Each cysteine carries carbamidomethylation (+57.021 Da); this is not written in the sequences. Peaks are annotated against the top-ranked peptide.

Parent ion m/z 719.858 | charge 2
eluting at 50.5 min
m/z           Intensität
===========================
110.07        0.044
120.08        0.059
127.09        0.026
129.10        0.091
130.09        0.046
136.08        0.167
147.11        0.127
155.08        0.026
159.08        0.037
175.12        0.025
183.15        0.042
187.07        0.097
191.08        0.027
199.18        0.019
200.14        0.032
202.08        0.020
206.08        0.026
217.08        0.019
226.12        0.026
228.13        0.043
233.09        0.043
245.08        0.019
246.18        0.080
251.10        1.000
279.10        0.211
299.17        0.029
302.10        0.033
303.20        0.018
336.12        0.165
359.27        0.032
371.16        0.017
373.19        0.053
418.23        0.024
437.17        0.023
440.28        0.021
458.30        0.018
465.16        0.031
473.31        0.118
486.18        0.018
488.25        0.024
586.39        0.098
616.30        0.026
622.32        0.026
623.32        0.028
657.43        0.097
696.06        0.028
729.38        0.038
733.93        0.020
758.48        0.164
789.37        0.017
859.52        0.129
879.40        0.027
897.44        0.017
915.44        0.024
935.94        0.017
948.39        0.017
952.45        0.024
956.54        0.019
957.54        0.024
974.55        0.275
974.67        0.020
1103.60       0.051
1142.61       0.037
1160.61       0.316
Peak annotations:
m/z 147.11: y1
m/z 246.18: y2
m/z 359.27: y3
m/z 473.31: y4
m/z 586.39: y5
m/z 657.43: y6
m/z 758.48: y7
m/z 859.52: y8
m/z 974.55: y9
m/z 1103.60: y10
m/z 1160.61: y11
m/z 279.10: b2
m/z 336.12: b3
m/z 465.16: b4
m/z 129.10: y1-H2O
m/z 130.09: y1-NH3
m/z 956.54: y9-H2O
m/z 1142.61: y11-H2O
m/z 948.39: b9-H2O
m/z 251.10: a2
m/z 437.17: a4
m/z 159.08: GE-CO internal
m/z 187.07: GE internal
m/z 200.14: LN-CO internal
m/z 217.08: DT internal
m/z 228.13: LN internal
m/z 245.08: ED internal
m/z 299.17: ALN internal
m/z 302.10: GED internal
m/z 440.28: LNIV internal
m/z 136.08: immonium Y
Peptide candidates: {"DYGEDTTALNIVK": 0.99}
Modified residues: none | Formula: C62H99N15O24 | Calculated mass: 1437.6987 Da | Bonds covered: 11 of 12 | Order not fixed by the main ion series: D1-Y2

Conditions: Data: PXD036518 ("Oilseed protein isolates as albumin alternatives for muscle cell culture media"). Sample details: organism: Brassica napus; material: rapeseed protein isolate; extract: alkaline extraction, acid precipitation, soluble at pH 7.2, ultrafiltration 3 kDa. Proteins were proteolysed with trypsin. The instrument was Orbitrap Exploris 480, and the fragmentation method was HCD.